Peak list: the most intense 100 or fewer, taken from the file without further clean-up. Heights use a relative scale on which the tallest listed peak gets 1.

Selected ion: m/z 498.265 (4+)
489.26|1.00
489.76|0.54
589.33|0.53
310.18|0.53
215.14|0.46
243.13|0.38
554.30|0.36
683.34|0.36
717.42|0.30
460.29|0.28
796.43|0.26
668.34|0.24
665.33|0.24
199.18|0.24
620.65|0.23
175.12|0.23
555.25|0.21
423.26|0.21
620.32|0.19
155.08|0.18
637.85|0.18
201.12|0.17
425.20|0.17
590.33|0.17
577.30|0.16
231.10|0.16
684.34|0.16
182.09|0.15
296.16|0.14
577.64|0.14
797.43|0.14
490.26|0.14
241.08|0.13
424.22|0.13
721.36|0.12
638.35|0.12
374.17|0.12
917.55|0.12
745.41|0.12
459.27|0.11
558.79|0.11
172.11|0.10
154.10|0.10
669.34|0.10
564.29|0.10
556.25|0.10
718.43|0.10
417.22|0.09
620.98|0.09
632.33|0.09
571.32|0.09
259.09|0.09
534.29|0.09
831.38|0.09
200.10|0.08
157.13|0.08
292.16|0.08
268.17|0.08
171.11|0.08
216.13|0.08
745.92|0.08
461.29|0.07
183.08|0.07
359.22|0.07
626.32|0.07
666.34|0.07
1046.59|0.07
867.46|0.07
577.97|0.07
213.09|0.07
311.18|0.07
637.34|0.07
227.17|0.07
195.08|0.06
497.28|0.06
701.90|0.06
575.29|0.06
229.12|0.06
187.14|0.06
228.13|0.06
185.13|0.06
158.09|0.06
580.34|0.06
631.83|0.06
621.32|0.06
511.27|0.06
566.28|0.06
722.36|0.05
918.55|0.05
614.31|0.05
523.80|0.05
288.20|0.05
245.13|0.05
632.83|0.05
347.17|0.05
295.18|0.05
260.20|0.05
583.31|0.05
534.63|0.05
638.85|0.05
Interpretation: LEEESKDIESLKETALR
Est. probability: 99%
Modifications: none | Molecular formula: C84H144N22O33 | Calculated monoisotopic mass: 1989.0266 Da | Bond coverage: 13 of 16
Annotation: 175.12 -> y1 | 288.20 -> y2 | 460.29 -> y4 | 589.33 -> y5 | 717.42 -> y6 | 359.22 -> y6^2 | 917.55 -> y8 | 459.27 -> y8^2 | 1046.59 -> y9 | 523.80 -> y9^2 | 580.34 -> y10^2 | 637.85 -> y11^2 | 701.90 -> y12^2 | 745.41 -> y13^2 | 583.31 -> y15^3 | 626.32 -> y16^3 | 243.13 -> b2 | 158.09 -> y1-NH3 | 571.32 -> y5-H2O | 215.14 -> a2 | 461.29 -> y4 iso1 | 590.33 -> y5 iso1 | 638.35 -> y11^2 iso1 | 638.85 -> y11^2 iso2 | 718.43 -> y6 iso1 | 745.92 -> y13^2 iso1 | 918.55 -> y8 iso1
Likely also present: QALEMLYK (2+), giving 200.10 -> b2 | 310.18 -> y2 | 423.26 -> y3 | 554.30 -> y4 | 683.34 -> y5 | 796.43 -> y6 | 867.46 -> y7

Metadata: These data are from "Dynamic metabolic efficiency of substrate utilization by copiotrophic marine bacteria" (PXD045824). Organisms in this study: Alteromonas macleodii and Ruegeria pomeroyi DSS-3. Conditions of this sample: strain: DSS-3; material: cells; medium: acetate. Proteins were subjected to digestion with trypsin. Mass spectrometer: Orbitrap Fusion.